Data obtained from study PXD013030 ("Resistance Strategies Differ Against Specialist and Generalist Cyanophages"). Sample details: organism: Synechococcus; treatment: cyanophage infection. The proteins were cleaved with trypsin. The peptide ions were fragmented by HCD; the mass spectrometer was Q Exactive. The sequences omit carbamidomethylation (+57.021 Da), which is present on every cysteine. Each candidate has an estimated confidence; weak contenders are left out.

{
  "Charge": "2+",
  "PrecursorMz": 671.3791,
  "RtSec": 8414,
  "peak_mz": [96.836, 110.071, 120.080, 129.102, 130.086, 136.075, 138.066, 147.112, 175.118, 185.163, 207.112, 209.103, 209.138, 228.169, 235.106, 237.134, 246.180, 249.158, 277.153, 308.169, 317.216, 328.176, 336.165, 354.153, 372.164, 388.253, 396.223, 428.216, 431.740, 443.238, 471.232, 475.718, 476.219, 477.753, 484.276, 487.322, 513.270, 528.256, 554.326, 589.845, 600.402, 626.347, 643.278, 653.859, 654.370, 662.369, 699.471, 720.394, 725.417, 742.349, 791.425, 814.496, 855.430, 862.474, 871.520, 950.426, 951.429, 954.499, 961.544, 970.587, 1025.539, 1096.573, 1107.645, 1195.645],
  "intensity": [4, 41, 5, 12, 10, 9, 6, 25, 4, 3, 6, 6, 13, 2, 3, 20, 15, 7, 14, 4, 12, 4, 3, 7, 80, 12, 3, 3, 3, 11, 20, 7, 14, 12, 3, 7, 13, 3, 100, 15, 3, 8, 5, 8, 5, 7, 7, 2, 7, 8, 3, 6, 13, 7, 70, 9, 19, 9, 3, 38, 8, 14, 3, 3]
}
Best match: YAHVGDVIVAAVK
Assignment confidence: firm
Could also be: nothing close
Mass error: -1.2 ppm
Bonds covered: 12 of 12
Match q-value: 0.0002
Order taken from the database: none
Peak labels: y11++ (554.326) | b3 (372.164) | y9 (871.520) | immonium H (110.071) | y10 (970.587) | y1 (147.112) | b4 (471.232) | HV internal (237.134) | y12++ (589.845) | y2 (246.180) | b11 (1096.573) | b8 (855.430) | b10++ (513.270) | HV-CO internal (209.138) | b9++ (477.753) | y1-H2O (129.102) | y4 (388.253) | y3 (317.216) | a4 (443.238) | y1-NH3 (130.086) | immonium Y (136.075) | b9 (954.499) | b10 (1025.539) | b7 (742.349) | y5 (487.322) | p-H2O++ (662.369) | b3-H2O (354.153) | y7 (699.471) | a2 (207.112) | y8 (814.496) | AH internal (209.103) | b6 (643.278) | AHV internal (308.169) | y6 (600.402) | y11 (1107.645) | b5 (528.256) | b12 (1195.645) | b8++ (428.216) | b2 (235.106) | y2-H2O (228.169)